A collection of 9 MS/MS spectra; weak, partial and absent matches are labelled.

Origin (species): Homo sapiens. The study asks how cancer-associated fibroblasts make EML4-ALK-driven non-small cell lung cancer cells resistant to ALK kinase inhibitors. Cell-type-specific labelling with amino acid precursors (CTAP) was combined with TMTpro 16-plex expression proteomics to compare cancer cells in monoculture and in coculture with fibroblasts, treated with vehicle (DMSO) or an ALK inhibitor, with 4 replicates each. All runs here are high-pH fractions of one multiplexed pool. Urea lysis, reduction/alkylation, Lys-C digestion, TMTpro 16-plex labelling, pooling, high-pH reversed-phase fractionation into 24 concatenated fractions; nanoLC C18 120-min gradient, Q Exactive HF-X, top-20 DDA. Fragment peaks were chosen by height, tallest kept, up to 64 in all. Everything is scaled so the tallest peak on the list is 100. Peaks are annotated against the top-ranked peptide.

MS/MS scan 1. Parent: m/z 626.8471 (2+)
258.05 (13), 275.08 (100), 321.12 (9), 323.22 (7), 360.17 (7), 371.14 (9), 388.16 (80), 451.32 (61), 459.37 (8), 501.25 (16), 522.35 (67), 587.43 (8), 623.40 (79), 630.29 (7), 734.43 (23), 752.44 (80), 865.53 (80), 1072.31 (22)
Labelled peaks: y(1) +K(+304.21) (451.32), y(2) +A (522.35), y(3) +T (623.40), y(4) +E (752.44), y(5) +L (865.53), b(2) +NC(+57.02) (275.08), b(3) +L (388.16), b(4) +L (501.25), b(5) +E (630.29), y(4)-18 (734.43), b(2)-17 (258.05), b(3)-17 (371.14), a(3) (360.17)
Possible sequences: {"NC(+57.02)LLETAK(+304.21)": "99%"}
Bonds covered: 6 of 7
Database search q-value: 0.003
Source protein: Rho-associated protein kinase 2 (ROCK2, O75116)
Protein positions: 606-613

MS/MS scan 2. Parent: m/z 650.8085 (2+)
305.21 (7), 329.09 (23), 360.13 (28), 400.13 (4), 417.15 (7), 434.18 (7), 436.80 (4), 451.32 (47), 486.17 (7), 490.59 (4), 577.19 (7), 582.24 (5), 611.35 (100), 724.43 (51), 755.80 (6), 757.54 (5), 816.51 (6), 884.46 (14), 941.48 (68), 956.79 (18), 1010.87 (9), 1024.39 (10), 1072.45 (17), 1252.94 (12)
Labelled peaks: y(1) +K(+304.21) (451.32), y(2) +C(+57.02) (611.35), y(3) +I (724.43), y(4) +C(+57.02) (884.46), y(5) +G (941.48), b(3) +C(+57.02)AQ (360.13), b(4) +G (417.15), b(5) +C(+57.02) (577.19), b(4)-17 (400.13), cleaved tag (305.21)
Possible sequences: {"C(+57.02)AQGC(+57.02)IC(+57.02)K(+304.21)": "99%"}
Bonds covered: 5 of 7
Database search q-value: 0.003

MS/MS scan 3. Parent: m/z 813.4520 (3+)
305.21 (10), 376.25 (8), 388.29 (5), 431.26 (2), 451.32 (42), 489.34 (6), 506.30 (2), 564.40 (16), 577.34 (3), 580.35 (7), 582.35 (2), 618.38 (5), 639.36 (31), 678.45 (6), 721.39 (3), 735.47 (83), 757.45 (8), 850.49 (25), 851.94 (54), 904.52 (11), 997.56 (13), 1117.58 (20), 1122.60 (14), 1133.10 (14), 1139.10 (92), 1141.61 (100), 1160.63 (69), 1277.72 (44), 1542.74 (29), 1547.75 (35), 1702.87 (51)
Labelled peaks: y(1) +K(+304.21) (451.32), y(2) +L (564.40), y(3) +N (678.45), y(4) +G (735.47), y(5) +D (850.49), y(6) +F (997.56), y(7) +Y (1160.63), b(1) +(+304.21)-A (376.25), b(2) +L (489.34), b(3) +E (618.38), b(8) (1277.72), b(8)^2 (639.36), b(11) +YFD (1702.87), b(11)^2 (851.94), b(4)-17 (757.45), b(5)-17 (904.52), cleaved tag (305.21)
Possible sequences: {"(+304.21)-ALERFLQDYFDGNLK(+304.21) at M+1": "99%"}
Bonds covered: 10 of 14
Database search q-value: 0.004
Source protein: Protein disulfide-isomerase A3 (PDIA3, P30101)
Protein positions: 348-362

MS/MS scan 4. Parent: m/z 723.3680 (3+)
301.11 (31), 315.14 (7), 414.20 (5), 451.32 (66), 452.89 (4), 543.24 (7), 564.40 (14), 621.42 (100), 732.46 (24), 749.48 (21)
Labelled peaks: y(1) +K(+304.21) (451.32), y(2) +L (564.40), y(3) +G (621.42), y(4) +Q (749.48), b(3) +NDA (301.11), b(5) +LE (543.24), y(4)-17 (732.46), internal WQ (315.14)
Possible sequences: {"NDALEMVEETTWQGLK(+304.21)": "90%"}
Bonds covered: 6 of 15
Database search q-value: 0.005
Source protein: Very long-chain specific acyl-CoA dehydrogenase, mitochondrial (ACADVL, P49748)
Protein positions: 122-137

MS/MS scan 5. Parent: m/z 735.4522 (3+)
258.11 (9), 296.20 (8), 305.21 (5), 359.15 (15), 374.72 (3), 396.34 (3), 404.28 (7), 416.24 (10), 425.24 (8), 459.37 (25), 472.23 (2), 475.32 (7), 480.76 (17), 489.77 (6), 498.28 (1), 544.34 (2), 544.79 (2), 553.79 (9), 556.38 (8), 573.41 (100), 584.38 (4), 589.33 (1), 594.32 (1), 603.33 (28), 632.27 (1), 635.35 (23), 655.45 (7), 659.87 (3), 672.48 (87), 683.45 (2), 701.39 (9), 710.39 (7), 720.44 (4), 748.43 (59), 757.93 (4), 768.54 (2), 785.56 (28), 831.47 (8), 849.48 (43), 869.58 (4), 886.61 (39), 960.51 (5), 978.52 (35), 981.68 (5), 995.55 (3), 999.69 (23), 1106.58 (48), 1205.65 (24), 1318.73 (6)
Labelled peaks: b(5) (849.48), b(6) +E (978.52), b(8) +LN (1205.65), b(9) +L (1318.73), b(5)-18 (831.47), b(6)-18 (960.51), cleaved tag (305.21)
Possible sequences: {"(+304.21)-NVPFSELNLK(+304.21)K(+304.21) at M+3": "45%"}

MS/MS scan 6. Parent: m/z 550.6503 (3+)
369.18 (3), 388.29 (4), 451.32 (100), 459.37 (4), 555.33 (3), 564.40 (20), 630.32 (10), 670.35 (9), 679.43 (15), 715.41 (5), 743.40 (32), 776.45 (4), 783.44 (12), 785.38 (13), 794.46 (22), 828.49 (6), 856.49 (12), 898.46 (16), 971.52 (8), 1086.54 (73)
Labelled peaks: y(1) +K(+304.21) (451.32), y(2) +L (564.40), y(3) +D (679.43), y(4) +D (794.46), b(6) (630.32), b(7) +L (743.40), b(8) +I (856.49), b(9) +D (971.52), b(10) +D (1086.54), y(4)-18 (776.45), a(7) (715.41), a(8) (828.49)
Possible sequences: {"STIGRDLIDDLK(+304.21)": "99%"}
Bonds covered: 6 of 11
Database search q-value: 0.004
Source protein: Annexin A4 (ANXA4, P09525)
Protein positions: 58-69

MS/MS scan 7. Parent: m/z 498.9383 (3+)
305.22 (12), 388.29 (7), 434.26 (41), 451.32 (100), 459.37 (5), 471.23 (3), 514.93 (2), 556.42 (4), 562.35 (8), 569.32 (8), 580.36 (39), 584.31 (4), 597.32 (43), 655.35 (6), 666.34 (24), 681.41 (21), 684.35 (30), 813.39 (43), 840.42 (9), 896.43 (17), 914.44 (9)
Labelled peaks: y(1) +K(+304.21) (451.32), y(2) +E (580.36), y(3) +T (681.41), b(1) +(+304.21)-E (434.26), b(2) +Y (597.32), b(3) +S (684.35), b(4) +E (813.39), b(5) +T (914.44), y(2)-18 (562.35), b(3)-18 (666.34), b(5)-18 (896.43), a(2) (569.32)
Possible sequences: {"(+304.21)-EYSETEK(+304.21) at M+1": "99%"}
Bonds covered: 6 of 6
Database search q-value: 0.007
Source protein: Multidrug resistance-associated protein 1 (ABCC1, P33527)
Protein positions: 1266-1272

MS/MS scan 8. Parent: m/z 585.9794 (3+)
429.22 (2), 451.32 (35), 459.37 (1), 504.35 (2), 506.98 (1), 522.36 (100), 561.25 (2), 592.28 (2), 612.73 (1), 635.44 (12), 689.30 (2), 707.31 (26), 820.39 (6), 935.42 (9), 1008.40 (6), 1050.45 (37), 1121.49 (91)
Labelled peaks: y(1) +K(+304.21) (451.32), y(2) +A (522.36), y(3) +I (635.44), b(4) (429.22), b(5) +Y (592.28), b(6) +D (707.31), b(7) +I (820.39), b(8) +D (935.42), b(9) +D (1050.45), b(10) +A (1121.49), b(10)^2 (561.25), y(2)-18 (504.35), b(6)-18 (689.30)
Possible sequences: {"SGRQYDIDDAIAK(+304.21)": "99%"}
Bonds covered: 9 of 12
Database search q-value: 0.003
Source protein: Plectin (PLEC, Q15149)
Protein positions: 4336-4348

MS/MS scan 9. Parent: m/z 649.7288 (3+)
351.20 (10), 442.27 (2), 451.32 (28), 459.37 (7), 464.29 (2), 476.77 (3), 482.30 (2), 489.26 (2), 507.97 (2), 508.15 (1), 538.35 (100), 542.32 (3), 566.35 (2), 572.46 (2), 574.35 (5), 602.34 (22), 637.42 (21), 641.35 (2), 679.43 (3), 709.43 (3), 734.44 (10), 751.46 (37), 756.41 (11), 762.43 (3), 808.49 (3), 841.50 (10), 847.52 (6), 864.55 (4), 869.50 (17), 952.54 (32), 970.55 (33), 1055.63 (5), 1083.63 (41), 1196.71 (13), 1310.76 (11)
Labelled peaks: y(1) +K(+304.21) (451.32), y(2) +S (538.35), y(3) +V (637.42), y(4) +N (751.46), y(5) +L (864.55), b(4) (489.26), b(5) +I (602.34), b(7) +PG (756.41), b(8) +I (869.50), b(9) +T (970.55), b(10) +L (1083.63), b(10)^2 (542.32), b(11) +L (1196.71), b(12) +N (1310.76), y(4)-17 (734.44), y(5)-17 (847.52), b(9)-18 (952.54), b(9)-18^2 (476.77), a(5) (574.35), a(8) (841.50), a(10) (1055.63), internal PGITL (482.30)
Possible sequences: {"AFRNIPGITLLNVSK(+304.21)": "99%"}
Bonds covered: 10 of 14
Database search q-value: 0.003
Source protein: Large ribosomal subunit protein uL4 (RPL4, P36578)
Protein positions: 220-234